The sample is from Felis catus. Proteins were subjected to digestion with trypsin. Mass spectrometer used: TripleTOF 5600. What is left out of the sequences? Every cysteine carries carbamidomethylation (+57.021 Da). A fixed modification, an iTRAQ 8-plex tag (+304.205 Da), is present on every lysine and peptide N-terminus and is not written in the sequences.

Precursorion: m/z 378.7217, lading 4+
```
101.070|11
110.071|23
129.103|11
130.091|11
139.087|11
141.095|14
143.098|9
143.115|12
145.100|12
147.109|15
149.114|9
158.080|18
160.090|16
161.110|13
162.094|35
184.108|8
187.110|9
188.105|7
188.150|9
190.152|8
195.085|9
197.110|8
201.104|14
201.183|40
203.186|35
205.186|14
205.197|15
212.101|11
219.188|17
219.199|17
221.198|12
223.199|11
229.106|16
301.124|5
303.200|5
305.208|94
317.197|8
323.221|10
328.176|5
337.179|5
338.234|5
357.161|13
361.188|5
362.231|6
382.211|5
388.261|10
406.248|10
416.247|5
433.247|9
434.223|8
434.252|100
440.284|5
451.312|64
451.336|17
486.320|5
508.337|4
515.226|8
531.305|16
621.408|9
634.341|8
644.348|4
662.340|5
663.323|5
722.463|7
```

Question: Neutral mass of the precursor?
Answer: (m/z − 1.00728) × 4 = 1510.858 Da.

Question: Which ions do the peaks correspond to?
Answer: [(451.31, "y1"), (621.41, "y3"), (722.46, "y4"), (434.25, "b1"), (531.31, "b2"), (662.34, "b3"), (634.34, "a3"), (515.23, "internal PMQTG"), (101.07, "imm. Q"), (305.21, "tag ion")]

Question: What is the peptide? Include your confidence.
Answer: EPMQTGIK (firm)